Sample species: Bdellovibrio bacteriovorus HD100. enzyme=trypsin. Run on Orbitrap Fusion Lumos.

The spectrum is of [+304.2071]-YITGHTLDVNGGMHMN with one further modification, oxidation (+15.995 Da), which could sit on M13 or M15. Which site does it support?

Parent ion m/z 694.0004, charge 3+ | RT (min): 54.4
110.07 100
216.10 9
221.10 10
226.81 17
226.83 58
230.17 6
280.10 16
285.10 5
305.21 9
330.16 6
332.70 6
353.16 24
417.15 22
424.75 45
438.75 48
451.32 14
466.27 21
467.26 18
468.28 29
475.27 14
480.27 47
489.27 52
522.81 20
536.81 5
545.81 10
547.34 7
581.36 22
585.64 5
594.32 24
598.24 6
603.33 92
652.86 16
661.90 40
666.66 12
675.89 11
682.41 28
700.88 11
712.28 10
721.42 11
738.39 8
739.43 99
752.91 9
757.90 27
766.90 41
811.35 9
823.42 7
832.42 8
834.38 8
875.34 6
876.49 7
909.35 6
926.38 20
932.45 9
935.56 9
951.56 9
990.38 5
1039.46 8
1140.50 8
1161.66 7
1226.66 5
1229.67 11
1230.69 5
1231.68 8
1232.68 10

Site = M15; peptide = [+304.2071]-YITGHTLDVNGGMHM[+15.9949]N. The observation of y2 at 280.10, y3 at 417.15 and b13^2+ at 832.42 is consistent with M15 and inconsistent with M13.

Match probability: 99%
Identified fragments:
110.07: immonium H
739.43: b4
603.33: b8^2+
489.27: b6^2+
438.75: b5^2+
480.27: b6-H2O^2+
766.90: b12^2+
468.28: b1
682.41: b3
757.90: b12-H2O^2+
594.32: b8-H2O^2+
353.16: y3-CH4SO
417.15: y3
581.36: b2
926.38: y9-CH4SO
652.86: b9^2+
280.10: y2
721.42: b4-H2O
700.88: b10-H2O^2+
712.28: y7-CH4SO
545.81: b7^2+
811.35: y8-CH4SO
305.21: tag ion
216.10: y2-CH4SO
832.42: b13^2+
1039.46: y10-CH4SO
738.39: b11^2+
823.42: b13-H2O^2+
876.49: b5
330.16: TLD internal
598.24: y6-CH4SO
536.81: b7-H2O^2+
285.10: HM[+15.9949] internal
990.38: y9